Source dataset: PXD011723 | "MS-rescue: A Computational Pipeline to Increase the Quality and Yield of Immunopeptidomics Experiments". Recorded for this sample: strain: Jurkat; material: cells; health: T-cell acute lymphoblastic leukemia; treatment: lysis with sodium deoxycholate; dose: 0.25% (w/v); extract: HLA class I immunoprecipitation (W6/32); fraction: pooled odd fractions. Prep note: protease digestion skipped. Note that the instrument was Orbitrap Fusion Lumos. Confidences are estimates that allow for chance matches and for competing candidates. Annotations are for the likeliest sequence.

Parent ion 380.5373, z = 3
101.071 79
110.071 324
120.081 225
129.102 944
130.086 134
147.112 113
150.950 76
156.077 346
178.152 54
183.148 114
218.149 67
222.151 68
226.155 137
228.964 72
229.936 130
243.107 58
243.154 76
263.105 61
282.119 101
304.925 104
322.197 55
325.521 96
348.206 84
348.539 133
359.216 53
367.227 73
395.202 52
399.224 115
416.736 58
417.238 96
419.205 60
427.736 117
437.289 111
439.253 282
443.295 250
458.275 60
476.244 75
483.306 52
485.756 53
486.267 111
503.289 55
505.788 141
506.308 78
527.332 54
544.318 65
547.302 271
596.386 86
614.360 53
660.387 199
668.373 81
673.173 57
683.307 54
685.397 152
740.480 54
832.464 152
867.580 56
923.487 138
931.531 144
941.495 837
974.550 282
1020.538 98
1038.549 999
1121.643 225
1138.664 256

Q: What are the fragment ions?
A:
1038.549: y9
941.495: y8
110.071: imm H
439.253: b8++
974.550: b9
547.302: y4
660.387: y5
923.487: y8-H2O
427.736: y7++
399.224: y6++
282.119: internal SGH
1020.538: y9-H2O
596.386: y5-CH4SO
367.227: y6-CH4SO++
263.105: y2
419.205: y3
483.306: y4-CH4SO
395.202: internal SGHI

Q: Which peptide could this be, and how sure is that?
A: TPSGHIKRPM(ox)
Estimated probability: 99%
Other candidates: none found